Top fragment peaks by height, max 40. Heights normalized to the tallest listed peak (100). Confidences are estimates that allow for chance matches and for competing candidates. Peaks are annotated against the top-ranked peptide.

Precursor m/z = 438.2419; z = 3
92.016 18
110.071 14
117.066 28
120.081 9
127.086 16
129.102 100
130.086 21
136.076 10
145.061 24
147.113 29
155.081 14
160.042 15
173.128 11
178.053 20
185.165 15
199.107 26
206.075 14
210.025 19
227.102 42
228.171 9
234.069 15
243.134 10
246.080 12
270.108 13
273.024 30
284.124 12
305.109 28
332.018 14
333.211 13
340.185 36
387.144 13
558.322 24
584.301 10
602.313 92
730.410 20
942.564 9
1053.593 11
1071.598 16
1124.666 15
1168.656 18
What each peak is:
y1: 147.113
y3: 333.211
y6: 602.313
y7: 730.410
y9: 942.564
y10: 1071.598
y11: 1168.656
b2: 145.061
y1-H2O: 129.102
y1-NH3: 130.086
y2-H2O: 228.171
y6-H2O: 584.301
y10-H2O: 1053.593
a2: 117.066
int. PGD: 270.108
int. GPE: 284.124
int. PEL: 340.185
Leading candidate: SGPELVKPGDSVK
ID confidence: 0.99
Elemental formula: C57H97N15O20
Precursor error: +0.3 ppm
Matched intensity: 53%
From protein: Immunoglobulin heavy variable V1-20 (Ighv1-20, A0A0A6YX66)
Location: 26-38
Neutral mass: 1311.704 Da
Termini: one end was not made by the enzyme
Stretches of unproven order: S1-G2, L5-V6, P8-D10, S11-V12

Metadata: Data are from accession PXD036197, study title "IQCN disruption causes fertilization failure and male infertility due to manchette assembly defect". This sample is of Mus musculus origin. Sample conditions: strain: C57BL/6J; material: testis; time: 8 weeks of age; extract: calmodulin immunoprecipitation eluate. The protease here was trypsin. MS instrument: Q Exactive HF. Fragment m/z values are singly charged equivalents where a charge could be assigned, and as recorded otherwise.